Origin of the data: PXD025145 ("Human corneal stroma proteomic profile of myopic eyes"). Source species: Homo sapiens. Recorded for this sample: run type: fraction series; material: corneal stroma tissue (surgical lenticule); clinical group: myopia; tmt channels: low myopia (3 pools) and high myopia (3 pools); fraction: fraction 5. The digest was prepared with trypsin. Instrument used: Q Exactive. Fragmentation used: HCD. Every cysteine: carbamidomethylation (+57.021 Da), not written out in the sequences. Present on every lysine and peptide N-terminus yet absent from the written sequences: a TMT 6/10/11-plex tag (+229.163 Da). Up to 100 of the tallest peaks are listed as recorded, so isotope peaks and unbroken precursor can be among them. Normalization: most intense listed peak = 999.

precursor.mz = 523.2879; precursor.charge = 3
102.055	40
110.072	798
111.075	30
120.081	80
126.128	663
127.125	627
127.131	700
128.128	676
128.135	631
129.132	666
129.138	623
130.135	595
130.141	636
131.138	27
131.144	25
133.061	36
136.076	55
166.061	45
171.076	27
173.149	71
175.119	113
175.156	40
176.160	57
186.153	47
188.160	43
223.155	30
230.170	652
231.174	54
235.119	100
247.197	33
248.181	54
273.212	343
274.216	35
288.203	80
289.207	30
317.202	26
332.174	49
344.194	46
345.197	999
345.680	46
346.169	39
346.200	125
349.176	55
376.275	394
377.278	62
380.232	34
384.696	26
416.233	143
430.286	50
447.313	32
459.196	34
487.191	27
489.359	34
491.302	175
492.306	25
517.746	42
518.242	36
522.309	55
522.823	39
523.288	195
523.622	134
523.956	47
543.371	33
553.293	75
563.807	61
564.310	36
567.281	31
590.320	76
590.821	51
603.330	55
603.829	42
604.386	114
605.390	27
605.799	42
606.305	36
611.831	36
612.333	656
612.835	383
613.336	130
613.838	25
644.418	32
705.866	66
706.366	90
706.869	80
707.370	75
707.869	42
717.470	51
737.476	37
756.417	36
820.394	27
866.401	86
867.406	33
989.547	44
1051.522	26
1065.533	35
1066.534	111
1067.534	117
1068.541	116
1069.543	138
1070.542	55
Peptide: DPHTEFTLK + a sodium ion in place of a proton (+21.982 Da) (site open) [90%]
Protein's organism: Homo sapiens
Assigned peaks: 110.072 imm. H | 111.075 imm. H isotope | 120.081 imm. F | 126.128 reporter ion | 127.125 reporter ion | 127.131 reporter ion | 128.128 reporter ion | 128.135 reporter ion | 129.132 reporter ion | 129.138 reporter ion | 130.135 reporter ion | 130.141 reporter ion | 131.138 reporter ion | 131.144 reporter ion | 230.170 intact tag | 231.174 intact tag isotope | 235.119 int PH | 317.202 a1 | 345.197 b1 | 346.200 b1 isotope | 376.275 y1 | 377.278 y1 isotope | 487.191 int PHTE(+21.98) | 489.359 y2 | 523.288 precursor³⁺ | 523.622 precursor³⁺ isotope | 523.956 precursor³⁺ 2nd isotope | 563.807 y7²⁺ | 564.310 y7²⁺ isotope | 603.330 y8-H2O²⁺ | 603.829 y8-H2O²⁺ isotope | 612.333 y8²⁺ | 612.835 y8²⁺ isotope | 613.336 y8²⁺ 2nd isotope | 613.838 y8²⁺ 3rd isotope | 737.476 y4 | 989.547 y6